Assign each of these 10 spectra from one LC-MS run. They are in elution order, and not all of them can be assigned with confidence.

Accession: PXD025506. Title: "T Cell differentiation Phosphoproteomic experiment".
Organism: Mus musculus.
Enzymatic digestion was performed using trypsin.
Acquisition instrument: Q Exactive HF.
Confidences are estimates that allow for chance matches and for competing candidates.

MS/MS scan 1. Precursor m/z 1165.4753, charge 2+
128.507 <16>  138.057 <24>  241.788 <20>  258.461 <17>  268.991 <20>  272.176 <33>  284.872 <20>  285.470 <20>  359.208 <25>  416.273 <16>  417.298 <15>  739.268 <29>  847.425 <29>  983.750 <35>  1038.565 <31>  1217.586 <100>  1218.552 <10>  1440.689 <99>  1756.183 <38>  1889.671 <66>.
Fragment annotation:
272.176 y2
Peptide: ASGSGSC[+57.0215]NAPGSPEGSSQLC[+57.0215]S[+79.9663]PR
ID confidence: 0.20
Competing matches: ASGSGSC[+57.0215]NAPGSPEGSS[+79.9663]QLC[+57.0215]SPR 0.15; ASGSGSC[+57.0215]NAPGS[+79.9663]PEGSSQLC[+57.0215]SPR 0.10; ASGSGSC[+57.0215]NAPGSPEGS[+79.9663]SQLC[+57.0215]SPR 0.10

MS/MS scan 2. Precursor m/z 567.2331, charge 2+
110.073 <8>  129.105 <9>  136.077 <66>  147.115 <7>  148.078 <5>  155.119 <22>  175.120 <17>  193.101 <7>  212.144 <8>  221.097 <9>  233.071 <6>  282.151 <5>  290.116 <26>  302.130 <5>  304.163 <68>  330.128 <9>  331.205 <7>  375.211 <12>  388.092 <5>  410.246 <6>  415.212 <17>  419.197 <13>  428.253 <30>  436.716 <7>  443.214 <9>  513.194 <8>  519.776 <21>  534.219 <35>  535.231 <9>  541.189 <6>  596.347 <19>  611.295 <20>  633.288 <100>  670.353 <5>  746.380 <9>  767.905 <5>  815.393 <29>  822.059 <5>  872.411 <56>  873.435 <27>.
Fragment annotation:
136.077 Imm-Y
175.120 y1
193.101 a2
221.097 b2
290.116 b3-H3PO4
304.163 y2
388.092 b3
436.716 y8-H3PO4++
443.214 IVDD internal
534.219 y4
633.288 y5
815.393 y7-H3PO4
872.411 y8-H3PO4
Peptide: YGS[+79.9663]IVDDER
ID confidence: 0.99

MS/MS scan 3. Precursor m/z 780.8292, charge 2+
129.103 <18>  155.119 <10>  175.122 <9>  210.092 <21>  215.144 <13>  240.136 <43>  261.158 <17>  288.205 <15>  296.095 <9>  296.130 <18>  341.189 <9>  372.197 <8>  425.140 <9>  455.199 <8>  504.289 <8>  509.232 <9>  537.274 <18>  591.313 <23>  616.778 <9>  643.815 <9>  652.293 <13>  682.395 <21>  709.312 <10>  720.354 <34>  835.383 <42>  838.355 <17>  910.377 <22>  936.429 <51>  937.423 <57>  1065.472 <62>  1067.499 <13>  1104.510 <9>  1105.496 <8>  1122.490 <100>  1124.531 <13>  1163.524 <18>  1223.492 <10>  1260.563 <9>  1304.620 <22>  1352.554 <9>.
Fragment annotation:
288.205 y2
591.313 y5
720.354 y6
835.383 y7
936.429 y8
1065.472 y9
1122.490 y10
Peptide: ASS[+79.9663]LGETDESSELR
ID confidence: 0.65
Competing matches: AS[+79.9663]SLGETDESSELR 0.35

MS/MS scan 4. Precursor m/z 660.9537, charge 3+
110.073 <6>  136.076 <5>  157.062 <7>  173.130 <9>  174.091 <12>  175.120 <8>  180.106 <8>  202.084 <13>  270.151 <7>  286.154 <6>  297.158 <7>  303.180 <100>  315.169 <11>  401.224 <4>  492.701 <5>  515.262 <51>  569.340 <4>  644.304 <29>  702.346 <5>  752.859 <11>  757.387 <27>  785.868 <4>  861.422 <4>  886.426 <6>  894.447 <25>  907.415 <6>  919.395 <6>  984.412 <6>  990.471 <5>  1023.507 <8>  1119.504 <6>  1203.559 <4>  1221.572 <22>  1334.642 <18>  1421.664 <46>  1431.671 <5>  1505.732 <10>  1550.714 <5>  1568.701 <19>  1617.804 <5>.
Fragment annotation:
110.073 Imm-H
174.091 a2
175.120 y1
202.084 b2
286.154 y2-NH3
297.158 b3-H2O
303.180 y2
315.169 b3
515.262 y4
644.304 y5
757.387 y6
894.447 y7
1334.642 y11-H3PO4
1421.664 y12-H3PO4
1568.701 y13-H3PO4
Peptide: NSLM[+15.9949]SLS[+79.9663]EEHLEPDQR
ID confidence: 0.95

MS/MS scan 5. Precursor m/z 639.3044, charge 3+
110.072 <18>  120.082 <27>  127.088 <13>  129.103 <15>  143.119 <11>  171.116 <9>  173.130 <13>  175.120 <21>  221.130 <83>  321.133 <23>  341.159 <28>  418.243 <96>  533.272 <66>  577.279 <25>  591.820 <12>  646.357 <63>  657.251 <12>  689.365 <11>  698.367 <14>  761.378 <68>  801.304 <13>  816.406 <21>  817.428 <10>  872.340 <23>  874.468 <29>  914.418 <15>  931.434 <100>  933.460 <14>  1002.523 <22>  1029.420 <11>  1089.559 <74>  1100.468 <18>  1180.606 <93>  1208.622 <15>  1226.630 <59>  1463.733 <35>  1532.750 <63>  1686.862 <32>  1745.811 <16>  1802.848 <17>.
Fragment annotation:
110.072 Imm-H
143.119 a2
171.116 b2
175.120 y1
418.243 y4
533.272 y5
646.357 y6
761.378 y7
816.406 b9-H3PO4
874.468 y8
1002.523 y10
1089.559 y11
1226.630 y12
1463.733 y15-H3PO4
1745.811 y17
Peptide: LGPSS[+79.9663]PAHSGALDLDGVSR
ID confidence: 0.70
Competing matches: LGPS[+79.9663]SPAHSGALDLDGVSR 0.30

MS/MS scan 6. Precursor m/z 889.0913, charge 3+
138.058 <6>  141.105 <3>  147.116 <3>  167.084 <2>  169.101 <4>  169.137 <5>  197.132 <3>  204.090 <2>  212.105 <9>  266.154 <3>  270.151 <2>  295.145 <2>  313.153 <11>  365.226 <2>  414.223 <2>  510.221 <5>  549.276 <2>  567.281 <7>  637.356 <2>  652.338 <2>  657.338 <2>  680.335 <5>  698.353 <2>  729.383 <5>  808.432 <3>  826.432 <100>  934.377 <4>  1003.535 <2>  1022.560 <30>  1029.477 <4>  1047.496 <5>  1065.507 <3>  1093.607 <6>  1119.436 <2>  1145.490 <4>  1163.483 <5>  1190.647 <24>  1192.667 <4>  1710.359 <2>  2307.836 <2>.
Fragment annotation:
147.116 y1
197.132 PV internal
212.105 PN internal
266.154 PAP internal
295.145 PNT-H2O internal
313.153 PNT internal
510.221 PPAED internal
567.281 b6-H3PO4
637.356 y13-H2O++
729.383 y7
808.432 y8-H2O
826.432 y8
934.377 b9
1022.560 y10
1065.507 b11-H3PO4
1093.607 y11
1163.483 b11
1190.647 y12
Peptide: T[+79.9663]PTPSTPGDTQPNTPAPVPPAEDGIK
ID confidence: 0.25
Competing matches: TPTPST[+79.9663]PGDTQPNTPAPVPPAEDGIK 0.25; TPT[+79.9663]PSTPGDTQPNTPAPVPPAEDGIK 0.20; TPTPS[+79.9663]TPGDTQPNTPAPVPPAEDGIK 0.15

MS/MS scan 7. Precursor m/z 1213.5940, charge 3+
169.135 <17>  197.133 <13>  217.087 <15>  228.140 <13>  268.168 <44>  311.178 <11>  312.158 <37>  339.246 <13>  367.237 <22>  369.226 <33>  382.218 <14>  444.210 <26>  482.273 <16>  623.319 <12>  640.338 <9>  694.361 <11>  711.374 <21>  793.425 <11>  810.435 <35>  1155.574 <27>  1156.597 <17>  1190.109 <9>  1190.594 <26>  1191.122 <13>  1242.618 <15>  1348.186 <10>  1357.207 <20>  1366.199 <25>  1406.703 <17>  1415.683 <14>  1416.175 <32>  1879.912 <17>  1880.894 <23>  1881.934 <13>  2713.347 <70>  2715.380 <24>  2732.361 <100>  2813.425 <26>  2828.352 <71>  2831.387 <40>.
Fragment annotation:
217.087 b2
268.168 PVA internal
312.158 b3-H2O
367.237 PVAV internal
369.226 y3
444.210 b4
623.319 b6-NH3
640.338 b6
711.374 b7
793.425 b8-NH3
810.435 b8
1155.574 y10
1190.109 y23++
1190.594 b24-NH3++
1242.618 b25++
1366.199 y27-H3PO4++
1415.683 y28-H3PO4++
1416.175 b29-H3PO4++
1880.894 y18
2831.387 b29-H3PO4
Peptide: DTLNPVAVPVSS[+79.9663]PTATKPSPANTASPC[+57.0215]TSNINPPR
ID confidence: 0.70
Competing matches: DTLNPVAVPVS[+79.9663]SPTATKPSPANTASPC[+57.0215]TSNINPPR 0.15

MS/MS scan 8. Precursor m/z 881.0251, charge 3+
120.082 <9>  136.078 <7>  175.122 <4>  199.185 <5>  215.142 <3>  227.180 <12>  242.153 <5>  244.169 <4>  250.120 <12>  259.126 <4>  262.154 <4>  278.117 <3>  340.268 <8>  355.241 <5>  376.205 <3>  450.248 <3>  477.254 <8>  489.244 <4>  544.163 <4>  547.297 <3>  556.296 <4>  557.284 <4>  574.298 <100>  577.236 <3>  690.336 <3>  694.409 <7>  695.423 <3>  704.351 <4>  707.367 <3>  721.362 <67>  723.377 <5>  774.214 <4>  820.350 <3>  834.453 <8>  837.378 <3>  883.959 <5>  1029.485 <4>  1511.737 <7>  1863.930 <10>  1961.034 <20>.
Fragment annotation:
120.082 Imm-F
136.078 Imm-Y
175.122 y1
215.142 TI internal
250.120 a2
262.154 y2
278.117 b2
376.205 y3
477.254 y4
556.296 y5-H2O
557.284 y5-NH3
574.298 y5
577.236 b5-H2O
704.351 y6-NH3
721.362 y6
820.350 b7-NH3
834.453 y7
837.378 b7
Peptide: NYSETIEVDDS[+79.9663]DEDDIFPTNSR
ID confidence: 0.90

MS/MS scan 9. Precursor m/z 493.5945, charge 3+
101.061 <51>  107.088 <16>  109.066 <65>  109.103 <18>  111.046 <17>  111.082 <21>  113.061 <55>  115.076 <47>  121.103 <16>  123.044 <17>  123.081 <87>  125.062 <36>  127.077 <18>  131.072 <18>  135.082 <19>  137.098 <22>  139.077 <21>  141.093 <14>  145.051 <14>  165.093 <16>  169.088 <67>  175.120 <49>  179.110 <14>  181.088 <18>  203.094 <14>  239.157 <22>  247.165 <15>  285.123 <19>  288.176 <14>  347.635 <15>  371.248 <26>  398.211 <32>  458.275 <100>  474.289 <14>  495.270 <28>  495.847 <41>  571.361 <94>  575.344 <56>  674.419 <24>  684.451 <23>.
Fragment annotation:
175.120 y1
285.123 b3-H3PO4
398.211 b4-H3PO4
458.275 y4
571.361 y5
684.451 y6
Peptide: S[+79.9663]QSLPTTLLSPVR
ID confidence: 0.60
Competing matches: SQS[+79.9663]LPTTLLSPVR 0.35

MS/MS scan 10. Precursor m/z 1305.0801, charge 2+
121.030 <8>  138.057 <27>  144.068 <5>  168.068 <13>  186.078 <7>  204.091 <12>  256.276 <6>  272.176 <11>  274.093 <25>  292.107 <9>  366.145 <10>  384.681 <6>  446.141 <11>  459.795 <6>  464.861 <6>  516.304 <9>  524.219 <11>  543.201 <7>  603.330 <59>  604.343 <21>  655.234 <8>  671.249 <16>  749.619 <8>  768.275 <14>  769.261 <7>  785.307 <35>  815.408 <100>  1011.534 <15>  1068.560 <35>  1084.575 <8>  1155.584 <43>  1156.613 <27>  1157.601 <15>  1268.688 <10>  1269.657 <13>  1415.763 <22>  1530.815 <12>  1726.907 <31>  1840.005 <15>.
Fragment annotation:
272.176 y2
446.141 b4-H3PO4
516.304 y4
543.201 b5-H3PO4
603.330 y5
671.249 b6-H3PO4
785.307 b7-H3PO4
815.408 y7
1011.534 y9
1068.560 y10
1155.584 y11
1268.688 y12
1415.763 y13
1726.907 y16
Peptide: TC[+57.0215]DS[+79.9663]PQNPVDFISGPVPDSPFPR
ID confidence: 0.75
Competing matches: T[+79.9663]C[+57.0215]DSPQNPVDFISGPVPDSPFPR 0.15